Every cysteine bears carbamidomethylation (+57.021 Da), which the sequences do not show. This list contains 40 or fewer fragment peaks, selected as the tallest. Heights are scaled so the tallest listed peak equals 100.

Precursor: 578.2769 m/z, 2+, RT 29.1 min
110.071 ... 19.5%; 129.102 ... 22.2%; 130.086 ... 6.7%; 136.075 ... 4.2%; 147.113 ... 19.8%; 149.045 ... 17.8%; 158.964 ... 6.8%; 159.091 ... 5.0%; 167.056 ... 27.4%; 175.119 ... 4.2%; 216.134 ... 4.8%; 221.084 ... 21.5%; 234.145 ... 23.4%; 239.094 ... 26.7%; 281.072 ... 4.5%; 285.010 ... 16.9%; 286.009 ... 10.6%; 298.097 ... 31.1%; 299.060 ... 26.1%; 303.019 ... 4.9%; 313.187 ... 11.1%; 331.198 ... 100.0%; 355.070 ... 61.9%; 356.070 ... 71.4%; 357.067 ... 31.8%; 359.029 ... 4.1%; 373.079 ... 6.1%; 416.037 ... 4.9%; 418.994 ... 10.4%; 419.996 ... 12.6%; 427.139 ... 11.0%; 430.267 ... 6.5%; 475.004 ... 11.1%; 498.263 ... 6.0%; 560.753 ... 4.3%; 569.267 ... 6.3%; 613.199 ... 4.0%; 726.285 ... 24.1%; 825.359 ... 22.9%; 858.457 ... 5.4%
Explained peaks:
mz,ion
147.113,y1
234.145,y2
331.198,y3
430.267,y4
858.457,y8
498.263,y9^2
298.097,b2
427.139,b3
613.199,b5
726.285,b6
825.359,b7
129.102,y1-H2O
130.086,y1-NH3
216.134,y2-H2O
313.187,y3-H2O
569.267,parent-H2O^2
110.071,imm H
Ranking:
#1 CHEEGLVPSK - confident, 99%
Theoretical neutral mass: 1154.5390 Da; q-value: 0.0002; Source protein: Laminin subunit beta 2 (LAMB2, A0ABI8ASV9); Residues: 752-761; Taxon: Felis catus; Neutral mass: 1154.539 Da; Stretches of unproven order: E4-G5

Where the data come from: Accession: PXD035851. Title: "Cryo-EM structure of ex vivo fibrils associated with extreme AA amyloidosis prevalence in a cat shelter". The sample was obtained from Felis catus. The protease used was trypsin. Recorded with HCD fragmentation (instrument: Q Exactive).